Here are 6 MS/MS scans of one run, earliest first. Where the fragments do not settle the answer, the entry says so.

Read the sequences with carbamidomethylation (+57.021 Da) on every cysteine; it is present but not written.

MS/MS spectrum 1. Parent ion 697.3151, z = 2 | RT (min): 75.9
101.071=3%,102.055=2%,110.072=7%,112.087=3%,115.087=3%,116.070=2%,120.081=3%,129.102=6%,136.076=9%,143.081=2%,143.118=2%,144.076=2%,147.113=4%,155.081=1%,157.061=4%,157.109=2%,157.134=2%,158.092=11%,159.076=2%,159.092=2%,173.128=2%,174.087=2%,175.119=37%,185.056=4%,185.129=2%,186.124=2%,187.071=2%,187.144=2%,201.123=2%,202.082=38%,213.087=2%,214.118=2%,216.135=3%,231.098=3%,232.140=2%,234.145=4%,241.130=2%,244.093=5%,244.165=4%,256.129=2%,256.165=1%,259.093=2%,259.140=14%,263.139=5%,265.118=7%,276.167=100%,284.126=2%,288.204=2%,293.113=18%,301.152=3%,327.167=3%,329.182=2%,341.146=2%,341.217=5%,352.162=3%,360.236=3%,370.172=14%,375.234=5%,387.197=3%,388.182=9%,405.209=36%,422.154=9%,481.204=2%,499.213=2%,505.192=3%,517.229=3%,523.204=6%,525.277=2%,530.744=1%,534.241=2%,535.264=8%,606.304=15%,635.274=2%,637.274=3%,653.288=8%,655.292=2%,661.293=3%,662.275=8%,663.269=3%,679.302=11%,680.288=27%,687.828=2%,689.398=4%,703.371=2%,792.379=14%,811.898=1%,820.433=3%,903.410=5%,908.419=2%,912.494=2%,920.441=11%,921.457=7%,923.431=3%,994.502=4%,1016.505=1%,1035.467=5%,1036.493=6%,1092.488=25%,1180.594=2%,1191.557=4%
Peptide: SNVGDQWACSIR selected as M+1
How sure: 90%
Modifications: only the fixed ones
Measured neutral mass: 1392.616 Da (M+1 peak)
Peak annotations: Q immonium at 101.071 | R-NH3 immonium at 112.087 | y1-H2O at 157.109 | y1-NH3 at 158.092 | W immonium at 159.092 | a2 at 174.087 | y1 at 175.119 | b2-NH3 at 185.056 | b2 at 202.082 | b3-NH3 at 284.126 | y2 at 288.204 | b3 at 301.152 | b4-NH3 at 341.146 | y3 at 375.234 | y6-NH3²⁺ at 388.182 | y4 at 535.264 | y5 at 606.304 | y6 at 792.379 | y7-NH3 at 903.410 | y7 at 920.441 | y8 at 1035.467 | y9 at 1092.488 | y10 at 1191.557

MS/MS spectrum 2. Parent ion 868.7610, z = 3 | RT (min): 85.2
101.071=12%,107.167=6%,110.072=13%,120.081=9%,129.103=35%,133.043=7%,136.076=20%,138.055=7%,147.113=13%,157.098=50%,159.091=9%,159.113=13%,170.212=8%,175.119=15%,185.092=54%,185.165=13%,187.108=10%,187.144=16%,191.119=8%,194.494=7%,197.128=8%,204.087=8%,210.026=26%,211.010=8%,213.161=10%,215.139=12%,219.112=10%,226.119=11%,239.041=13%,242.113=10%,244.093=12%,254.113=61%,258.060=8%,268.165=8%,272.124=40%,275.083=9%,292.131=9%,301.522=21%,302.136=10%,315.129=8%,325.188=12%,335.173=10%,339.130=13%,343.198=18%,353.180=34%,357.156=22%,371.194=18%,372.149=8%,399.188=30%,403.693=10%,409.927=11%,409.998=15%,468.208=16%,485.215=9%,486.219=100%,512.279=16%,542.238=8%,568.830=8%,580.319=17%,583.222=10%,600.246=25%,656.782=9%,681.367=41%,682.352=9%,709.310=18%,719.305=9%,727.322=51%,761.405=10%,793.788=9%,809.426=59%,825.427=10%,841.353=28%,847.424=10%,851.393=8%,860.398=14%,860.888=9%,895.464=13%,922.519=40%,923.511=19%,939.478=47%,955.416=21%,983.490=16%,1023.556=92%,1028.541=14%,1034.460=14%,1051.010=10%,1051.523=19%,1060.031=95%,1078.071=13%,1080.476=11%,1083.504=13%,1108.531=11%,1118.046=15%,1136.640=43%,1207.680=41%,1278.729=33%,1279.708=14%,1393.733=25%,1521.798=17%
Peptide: SPSVDPGSPQ[Deamidated]QQDAALTIQTNYRK selected as M+2
How sure: 45%
Not ruled out: SPSVDPGSPQQQDAALTIQTNYRK selected as M+3 - 25%; SPSVDPGSPQQ[Deamidated]QDAALTIQTNYRK selected as M+2 - 20%
Either deamidation, or the instrument picked a heavier isotope.
Measured neutral mass: 2603.261 Da (M+2 peak)
Peak annotations (top candidate): Q immonium at 101.071 | y1-H2O at 129.103 | Y immonium at 136.076 | y1 at 147.113 | a2 at 157.098 | internal-SV-CO at 159.113 | b2 at 185.092 | internal-SV at 187.108 | internal-LT-CO at 187.144 | internal-LT-H2O at 197.128 | internal-LT at 215.139 | internal-PGS at 242.113 | internal-QD at 244.093 | b3-H2O at 254.113 | b3 at 272.124 | internal-SVD at 302.136 | internal-QDA at 315.129 | a4 at 343.198 | b4-H2O at 353.180 | b4 at 371.194 | internal-QQD at 372.149 | internal-PSVD at 399.188 | b5-H2O at 468.208 | b5 at 486.219 | y8²⁺ at 512.279 | y9²⁺ at 568.830 | y4 at 580.319 | y5 at 681.367 | b8-H2O at 709.310 | b8 at 727.322 | y13²⁺ at 761.405 | y6 at 809.426 | y14²⁺ at 825.427 | y8 at 1023.556 | y9 at 1136.640 | y10 at 1207.680 | y12 at 1393.733 | y13 at 1521.798

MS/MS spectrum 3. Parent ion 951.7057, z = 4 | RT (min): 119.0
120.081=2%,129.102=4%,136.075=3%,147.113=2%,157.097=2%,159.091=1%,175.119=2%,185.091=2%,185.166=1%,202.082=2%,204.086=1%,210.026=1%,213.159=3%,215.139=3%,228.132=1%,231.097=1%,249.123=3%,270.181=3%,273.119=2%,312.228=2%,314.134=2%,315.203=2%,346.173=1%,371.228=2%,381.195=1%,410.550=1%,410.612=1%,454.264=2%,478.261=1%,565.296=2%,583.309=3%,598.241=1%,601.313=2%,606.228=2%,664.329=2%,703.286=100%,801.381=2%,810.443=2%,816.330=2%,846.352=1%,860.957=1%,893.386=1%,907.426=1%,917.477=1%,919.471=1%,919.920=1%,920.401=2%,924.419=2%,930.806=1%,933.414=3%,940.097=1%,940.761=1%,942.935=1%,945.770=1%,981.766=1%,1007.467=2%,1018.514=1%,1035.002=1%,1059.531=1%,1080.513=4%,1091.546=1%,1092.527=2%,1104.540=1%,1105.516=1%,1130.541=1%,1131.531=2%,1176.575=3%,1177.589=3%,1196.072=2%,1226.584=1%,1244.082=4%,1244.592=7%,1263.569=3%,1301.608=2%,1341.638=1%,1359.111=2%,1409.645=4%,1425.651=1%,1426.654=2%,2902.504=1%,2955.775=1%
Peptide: GVITTEINSATDNPMVFAEHGEIISGGN[Deamidated]FHGEYPAK
How sure: 25%
Not ruled out: GVITTEINSATDN[Deamidated]PMVFAEHGEIISGGNFHGEYPAK - 15%
The doubt is over which residue is modified.
Measured neutral mass: 3802.794 Da
Peak annotations (top candidate): F immonium at 120.081 | a2 at 129.102 | Y immonium at 136.075 | y1 at 147.113 | b2 at 157.097 | internal-SGG at 202.082 | b3 at 270.181 | internal-NSA at 273.119 | y3 at 315.203 | b4 at 371.228 | b5-H2O at 454.264 | y4 at 478.261 | b6-H2O at 583.309 | b6 at 601.313 | y6 at 664.329 | y7 at 801.381 | b8-H2O at 810.443 | y17²⁺ at 907.426 | y26³⁺ at 940.097 | y19²⁺ at 1007.467 | y21²⁺ at 1130.541 | y22²⁺ at 1196.072 | y23²⁺ at 1244.592 | y24²⁺ at 1301.608 | y25²⁺ at 1359.111 | y26²⁺ at 1409.645

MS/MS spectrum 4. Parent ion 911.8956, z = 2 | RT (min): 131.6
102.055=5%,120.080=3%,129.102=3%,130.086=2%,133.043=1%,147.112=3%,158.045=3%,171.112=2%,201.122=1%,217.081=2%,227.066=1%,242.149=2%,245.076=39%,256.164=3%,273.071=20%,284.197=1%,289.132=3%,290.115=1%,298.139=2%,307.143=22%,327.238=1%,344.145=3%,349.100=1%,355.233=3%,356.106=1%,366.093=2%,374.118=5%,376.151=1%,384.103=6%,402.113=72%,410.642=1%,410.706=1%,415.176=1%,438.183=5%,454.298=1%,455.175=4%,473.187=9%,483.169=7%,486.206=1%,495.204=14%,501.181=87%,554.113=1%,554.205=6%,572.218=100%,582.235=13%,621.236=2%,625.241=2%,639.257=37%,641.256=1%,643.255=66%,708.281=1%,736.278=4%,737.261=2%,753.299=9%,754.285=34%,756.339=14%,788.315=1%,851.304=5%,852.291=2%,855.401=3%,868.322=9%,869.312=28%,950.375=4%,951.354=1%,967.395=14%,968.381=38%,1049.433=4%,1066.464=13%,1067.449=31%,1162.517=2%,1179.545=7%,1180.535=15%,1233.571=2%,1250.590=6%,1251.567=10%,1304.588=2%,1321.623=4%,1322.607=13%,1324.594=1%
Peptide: DDGDVAALVVDNGSGMCK
How sure: 99%
Modifications: only the fixed ones
Precursor error: -5.8 ppm
Measured neutral mass: 1821.777 Da
Termini: one end was not made by the enzyme
Peak annotations: y1-H2O at 129.102 | y1-NH3 at 130.086 | C(cam) immonium at 133.043 | y1 at 147.112 | internal-VAA at 242.149 | internal-AAL at 256.164 | internal-ALV at 284.197 | y2-H2O at 289.132 | y2-NH3 at 290.115 | y2 at 307.143 | internal-GMC at 349.100 | internal-VAAL at 355.233 | y3 at 438.183 | y4 at 495.204 | y5 at 582.235 | y6 at 639.257 | y7-NH3 at 736.278 | y7 at 753.299 | y8-NH3 at 851.304 | y8 at 868.322 | y9-NH3 at 950.375 | y9 at 967.395 | y10-NH3 at 1049.433 | y10 at 1066.464 | y11-NH3 at 1162.517 | y11 at 1179.545 | y12 at 1250.590 | y13-NH3 at 1304.588 | y13 at 1321.623

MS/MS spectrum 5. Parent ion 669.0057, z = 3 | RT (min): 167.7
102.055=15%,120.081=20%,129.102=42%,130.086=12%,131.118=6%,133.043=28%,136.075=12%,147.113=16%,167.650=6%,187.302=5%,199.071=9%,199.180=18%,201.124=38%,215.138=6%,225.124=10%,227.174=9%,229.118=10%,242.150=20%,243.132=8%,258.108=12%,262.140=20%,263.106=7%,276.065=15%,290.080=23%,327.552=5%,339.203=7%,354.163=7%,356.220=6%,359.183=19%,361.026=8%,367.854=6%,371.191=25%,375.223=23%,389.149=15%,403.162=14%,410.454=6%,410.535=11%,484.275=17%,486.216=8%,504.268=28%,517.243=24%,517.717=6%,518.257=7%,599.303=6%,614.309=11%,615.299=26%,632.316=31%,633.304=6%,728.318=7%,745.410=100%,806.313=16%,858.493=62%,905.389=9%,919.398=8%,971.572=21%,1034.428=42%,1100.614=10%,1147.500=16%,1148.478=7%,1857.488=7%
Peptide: DIKCDICELIIQELDK
How sure: 99%
Modifications: only the fixed ones
Precursor error: +2.2 ppm
Measured neutral mass: 2003.995 Da
Termini: one end was not made by the enzyme
Peak annotations: E immonium at 102.055 | y1-H2O at 129.102 | y1-NH3 at 130.086 | C(cam) immonium at 133.043 | y1 at 147.113 | internal-LI-CO at 199.180 | a2 at 201.124 | internal-EL-CO at 215.138 | internal-EL-H2O at 225.124 | internal-LI at 227.174 | b2 at 229.118 | internal-IQ at 242.150 | internal-EL at 243.132 | internal-QE at 258.108 | y2 at 262.140 | internal-CD at 276.065 | internal-CE at 290.080 | b3-H2O at 339.203 | internal-ELI at 356.220 | internal-IQE at 371.191 | y3 at 375.223 | internal-CDI at 389.149 | internal-ICE at 403.162 | internal-IIQE at 484.275 | internal-QELD at 486.216 | y4 at 504.268 | b4 at 517.243 | b8²⁺ at 517.717 | y5-H2O at 614.309 | y5-NH3 at 615.299 | y5 at 632.316 | b6-NH3 at 728.318 | y6 at 745.410 | y7 at 858.493 | b7 at 905.389 | y8 at 971.572 | b8 at 1034.428 | y9 at 1100.614 | b9 at 1147.500

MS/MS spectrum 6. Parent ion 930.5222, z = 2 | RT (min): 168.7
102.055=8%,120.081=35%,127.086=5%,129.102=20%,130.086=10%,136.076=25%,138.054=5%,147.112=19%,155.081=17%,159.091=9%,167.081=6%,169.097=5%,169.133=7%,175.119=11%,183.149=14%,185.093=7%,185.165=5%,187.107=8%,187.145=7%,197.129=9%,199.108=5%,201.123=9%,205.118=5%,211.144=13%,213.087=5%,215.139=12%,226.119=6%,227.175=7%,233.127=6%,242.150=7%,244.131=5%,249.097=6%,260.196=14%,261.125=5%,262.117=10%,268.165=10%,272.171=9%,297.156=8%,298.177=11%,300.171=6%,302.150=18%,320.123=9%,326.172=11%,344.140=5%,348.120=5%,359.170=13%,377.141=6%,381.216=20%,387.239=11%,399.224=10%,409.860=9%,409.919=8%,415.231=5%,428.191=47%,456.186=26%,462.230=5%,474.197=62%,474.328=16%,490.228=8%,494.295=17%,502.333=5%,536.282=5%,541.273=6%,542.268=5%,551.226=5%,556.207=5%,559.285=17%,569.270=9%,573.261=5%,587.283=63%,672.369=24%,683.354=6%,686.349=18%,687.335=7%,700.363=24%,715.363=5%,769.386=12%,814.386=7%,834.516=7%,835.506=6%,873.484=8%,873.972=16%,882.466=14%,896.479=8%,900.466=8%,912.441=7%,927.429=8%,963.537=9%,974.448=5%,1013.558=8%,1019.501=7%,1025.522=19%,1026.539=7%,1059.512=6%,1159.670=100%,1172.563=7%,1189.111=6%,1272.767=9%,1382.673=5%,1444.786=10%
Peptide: IPGFGDIPVEFNVTLLK selected as M+1
How sure: 99%
Modifications: none
Measured neutral mass: 1859.030 Da (M+1 peak)
Peak annotations: E immonium at 102.055 | F immonium at 120.081 | y1-H2O at 129.102 | y1-NH3 at 130.086 | y1 at 147.112 | a2 at 183.149 | b2 at 211.144 | y2 at 260.196 | internal-GFG at 262.117 | b3 at 268.165 | internal-PGF at 302.150 | internal-FGD at 320.123 | internal-DIP at 326.172 | internal-PGFG at 359.170 | internal-GFGD at 377.141 | a4 at 387.239 | b4 at 415.231 | internal-FNVT at 462.230 | internal-PGFGD at 474.197 | y4 at 474.328 | internal-VEFN at 490.228 | a6 at 559.285 | b6-H2O at 569.270 | b6 at 587.283 | a7 at 672.369 | internal-PVEFNV at 686.349 | b7 at 700.363 | y7 at 834.516 | y16²⁺ at 873.484 | b9 at 896.479 | y8 at 963.537 | b10 at 1025.522 | y10 at 1159.670 | y11 at 1272.767 | y13 at 1444.786

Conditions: The specimen is from Dreissena rostriformis bugensis. The sample: material: digestive gland. Peptides were produced with trypsin as the protease. What were the spectra measured on? Q Exactive HF-X.